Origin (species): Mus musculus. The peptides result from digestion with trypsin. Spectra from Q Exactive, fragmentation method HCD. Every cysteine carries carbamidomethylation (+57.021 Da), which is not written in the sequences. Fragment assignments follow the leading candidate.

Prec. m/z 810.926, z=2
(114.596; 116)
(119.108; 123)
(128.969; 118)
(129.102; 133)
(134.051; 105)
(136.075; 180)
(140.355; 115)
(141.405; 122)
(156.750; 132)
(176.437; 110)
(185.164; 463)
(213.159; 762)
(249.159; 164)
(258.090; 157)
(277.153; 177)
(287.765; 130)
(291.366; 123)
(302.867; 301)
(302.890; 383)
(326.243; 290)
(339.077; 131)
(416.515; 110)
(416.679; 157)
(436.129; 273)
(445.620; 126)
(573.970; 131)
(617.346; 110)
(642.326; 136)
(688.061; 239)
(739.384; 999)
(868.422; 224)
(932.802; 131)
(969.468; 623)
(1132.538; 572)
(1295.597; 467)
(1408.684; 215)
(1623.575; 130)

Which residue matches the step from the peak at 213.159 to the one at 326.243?
The gap is 113.084, which matches leucine or isoleucine (L/I), residue mass 113.084.

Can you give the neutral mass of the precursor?
(m/z − 1.00728) × 2 = 1619.837 Da.

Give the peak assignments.
642.326,y6
739.384,y7
868.422,y8
969.468,y9
1132.538,y10
1295.597,y11
1408.684,y12
213.159,b2
326.243,b3
185.164,a2
249.159,LY-CO internal
277.153,LY internal
136.075,immonium Y

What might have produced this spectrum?
VILYYTEPGSHVSR (prob. 90%)